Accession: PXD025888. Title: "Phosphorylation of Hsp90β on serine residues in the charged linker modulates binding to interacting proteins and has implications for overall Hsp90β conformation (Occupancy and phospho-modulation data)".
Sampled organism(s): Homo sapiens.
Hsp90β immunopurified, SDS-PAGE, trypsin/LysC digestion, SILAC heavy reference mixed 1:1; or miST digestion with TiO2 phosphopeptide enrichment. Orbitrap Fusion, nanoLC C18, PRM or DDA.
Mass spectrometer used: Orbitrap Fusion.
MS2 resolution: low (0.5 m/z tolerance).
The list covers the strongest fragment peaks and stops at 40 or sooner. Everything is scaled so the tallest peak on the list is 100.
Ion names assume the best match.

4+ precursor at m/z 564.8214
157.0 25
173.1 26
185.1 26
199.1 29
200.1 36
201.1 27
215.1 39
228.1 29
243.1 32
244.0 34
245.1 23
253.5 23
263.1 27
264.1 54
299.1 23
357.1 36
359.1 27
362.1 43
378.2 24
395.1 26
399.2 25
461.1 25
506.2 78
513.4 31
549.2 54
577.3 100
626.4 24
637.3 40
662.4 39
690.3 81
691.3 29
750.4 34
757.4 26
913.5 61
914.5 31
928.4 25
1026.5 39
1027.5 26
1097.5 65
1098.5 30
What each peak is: y_3 +MLK[+8.0142] (399.2) | y_3++ (200.1) | y_5 +TH (637.3) | y_6 +L (750.4) | y_7 +Y (913.5) | y_8 +L (1026.5) | y_9 +A (1097.5) | y_9++ (549.2) | b_2 +R[+10.0083]P (264.1) | b_3 +N (378.2) | b_4 +Q (506.2) | b_4++ (253.5) | b_5 +A (577.3) | b_6 +L (690.3) | b_6 M+1 (691.3) | y_7 M+1 (914.5) | y_8 M+1 (1027.5) | y_9 M+1 (1098.5)
Peptide candidates: {"R[+10.0083]PNQALLENIALYLTHMLK[+8.0142]": "99%"}
Modified residues: a heavy SILAC label on R1 and a heavy SILAC label on K19
Chemical formula: C89[13C]12H168N22[15N]6O27S
Matched intensity: 56%
Protein: Cysteine--tRNA ligase, cytoplasmic (CARS1, P49589)
Position in protein: 538-556
Protein's organism: Homo sapiens
Precursor neutral mass: 2255.256 Da